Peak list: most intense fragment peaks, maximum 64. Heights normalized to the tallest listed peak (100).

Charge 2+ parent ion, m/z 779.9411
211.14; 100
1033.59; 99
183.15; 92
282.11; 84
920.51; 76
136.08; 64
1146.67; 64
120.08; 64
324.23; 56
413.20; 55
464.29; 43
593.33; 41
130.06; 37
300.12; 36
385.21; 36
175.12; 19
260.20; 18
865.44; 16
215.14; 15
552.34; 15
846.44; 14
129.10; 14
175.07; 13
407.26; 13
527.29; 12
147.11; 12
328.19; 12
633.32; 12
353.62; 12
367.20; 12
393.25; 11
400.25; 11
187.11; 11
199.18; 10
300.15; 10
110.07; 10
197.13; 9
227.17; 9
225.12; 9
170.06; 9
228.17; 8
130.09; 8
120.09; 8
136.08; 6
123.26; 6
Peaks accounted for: imm(F) 120.08; y1-H2O 129.10; y1-NH3 130.09; y1 147.11; a2 175.07; int. PL-CO 183.15; int. LL-CO 199.18; int. PL 211.14; int. LL 227.17; y2 260.20; b3-H2O 282.11; b3 300.12; int. LEG 300.15; int. PLL 324.23; int. LDV 328.19; a4 385.21; y3 407.26; b4 413.20; y4 464.29; y5 593.33; y8 920.51; y9 1033.59; y10 1146.67
Sequences that fit:
1) DSPLLLDVLEGFLK (near certain, 99%)
Modified residues: none
Molecular formula: C73H119N15O22
Precursor error: +1.4 ppm
Explained intensity: 75%
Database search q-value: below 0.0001
Observed mass: 1557.868 Da
Stretches of unproven order: D1-P3, D7-L9

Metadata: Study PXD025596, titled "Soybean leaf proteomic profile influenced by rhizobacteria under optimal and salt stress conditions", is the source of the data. This one is from Glycine max. Experimental condition: material: leaf; setting: growth chamber, vermiculite; time: 28 days after planting. The peptides come from proteins digested with trypsin. Tandem mass spectra were obtained on Q Exactive HF.